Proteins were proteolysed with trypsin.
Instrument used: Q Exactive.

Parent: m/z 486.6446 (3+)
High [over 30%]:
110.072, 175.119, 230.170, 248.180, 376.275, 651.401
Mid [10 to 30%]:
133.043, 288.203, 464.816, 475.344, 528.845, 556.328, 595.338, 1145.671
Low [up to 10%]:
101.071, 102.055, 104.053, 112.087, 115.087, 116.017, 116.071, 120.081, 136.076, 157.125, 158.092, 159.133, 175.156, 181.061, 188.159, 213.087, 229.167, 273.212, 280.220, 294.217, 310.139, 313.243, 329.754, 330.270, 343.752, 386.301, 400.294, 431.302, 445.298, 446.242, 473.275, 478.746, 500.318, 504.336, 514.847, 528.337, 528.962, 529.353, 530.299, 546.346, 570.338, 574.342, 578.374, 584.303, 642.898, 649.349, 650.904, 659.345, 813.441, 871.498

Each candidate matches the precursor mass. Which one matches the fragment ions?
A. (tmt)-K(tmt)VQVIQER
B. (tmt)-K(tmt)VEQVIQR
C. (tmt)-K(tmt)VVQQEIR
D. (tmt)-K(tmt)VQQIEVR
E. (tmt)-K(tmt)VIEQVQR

Option: E; peptide: (tmt)-K(tmt)VIEQVQR.

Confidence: 0.99
Peaks accounted for: cleaved tag (230.170); y1+ (175.119); b5++ (528.845); b4++ (464.816); imm E (102.055); imm Q (101.071); b1++ (294.217); y1-NH3+ (158.092); b2++ (343.752); b3++ (400.294); imm R-NH3 (112.087); b6++ (578.374); y7+ (871.498); y5+ (659.345); y4+ (530.299)